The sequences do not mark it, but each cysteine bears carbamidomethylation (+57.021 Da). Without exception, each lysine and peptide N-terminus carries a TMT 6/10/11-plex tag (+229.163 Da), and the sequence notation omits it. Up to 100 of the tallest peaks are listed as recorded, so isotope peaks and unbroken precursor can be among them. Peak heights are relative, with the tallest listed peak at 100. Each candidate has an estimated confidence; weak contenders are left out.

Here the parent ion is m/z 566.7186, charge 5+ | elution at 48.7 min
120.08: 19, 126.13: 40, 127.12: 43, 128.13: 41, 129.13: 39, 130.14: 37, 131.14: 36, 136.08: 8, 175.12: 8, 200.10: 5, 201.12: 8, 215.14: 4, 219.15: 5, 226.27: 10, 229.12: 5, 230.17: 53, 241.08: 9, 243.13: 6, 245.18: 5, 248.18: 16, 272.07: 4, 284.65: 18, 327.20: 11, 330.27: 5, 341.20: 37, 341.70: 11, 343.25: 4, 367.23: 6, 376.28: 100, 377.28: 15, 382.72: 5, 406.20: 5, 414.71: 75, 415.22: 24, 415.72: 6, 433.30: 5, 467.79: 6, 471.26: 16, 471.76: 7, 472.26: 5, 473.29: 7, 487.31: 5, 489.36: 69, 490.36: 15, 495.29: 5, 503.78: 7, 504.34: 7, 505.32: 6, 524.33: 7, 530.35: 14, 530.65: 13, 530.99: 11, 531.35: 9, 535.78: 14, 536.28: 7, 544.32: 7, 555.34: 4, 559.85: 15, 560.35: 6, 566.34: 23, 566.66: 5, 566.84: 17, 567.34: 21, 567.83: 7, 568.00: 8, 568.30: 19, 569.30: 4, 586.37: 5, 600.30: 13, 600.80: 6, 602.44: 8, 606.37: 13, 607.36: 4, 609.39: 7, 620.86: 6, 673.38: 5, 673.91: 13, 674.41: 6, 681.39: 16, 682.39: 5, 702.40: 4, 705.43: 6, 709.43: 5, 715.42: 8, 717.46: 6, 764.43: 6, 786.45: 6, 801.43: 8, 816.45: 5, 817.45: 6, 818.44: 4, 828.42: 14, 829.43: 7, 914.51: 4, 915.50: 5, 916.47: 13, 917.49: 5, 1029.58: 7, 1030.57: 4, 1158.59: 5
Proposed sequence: HSNLM(ox)LEELDKAQEDILK [firm, 99%]
PTMs: oxidation on M5
Calculated monoisotopic mass: 2828.5562 Da
Share of listed intensity explained: 63%
Bonds covered: 10 of 17
Protein: Band 4.1-like protein 2 (EPB41L2, O43491)
Annotation: 376.28 is y1; 489.36 is y2; 245.18 is y2^2+; 602.44 is y3; 367.23 is b1; 284.65 is b3^2+; 681.39 is b4; 341.20 is b4^2+; 828.42 is b5; 414.71 is b5^2+; 471.26 is b6^2+; 535.78 is b7^2+; 600.30 is b8^2+; 764.43 is b5-64; 406.20 is b5-17^2+; 200.10 is AQ internal; 201.12 is LD-28 internal; 215.14 is LE-28 internal; 229.12 is LD internal; 243.13 is LE internal; 473.29 is DK internal; 586.37 is LDK internal; 715.42 is ELDK internal; 230.17 is tag ion; 126.13 is reporter; 127.12 is reporter; 128.13 is reporter; 129.13 is reporter; 130.14 is reporter; 131.14 is reporter; 341.70 is b4^2+ 13C; 377.28 is y1 13C; 415.22 is b5^2+ 13C; 415.72 is b5^2+ 13C2; 471.76 is b6^2+ 13C; 472.26 is b6^2+ 13C2; 490.36 is y2 13C; 600.80 is b8^2+ 13C; 829.43 is b5 13C

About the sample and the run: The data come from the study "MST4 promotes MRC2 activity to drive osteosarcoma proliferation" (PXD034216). The sample under study is from Homo sapiens. The sample: strain: SaOS-2; material: osteosarcoma cells; tmt mix: MST4 overexpression and empty vector control, three replicates each. The peptides result from digestion with trypsin. Instrument = Orbitrap Fusion; fragmentation = HCD.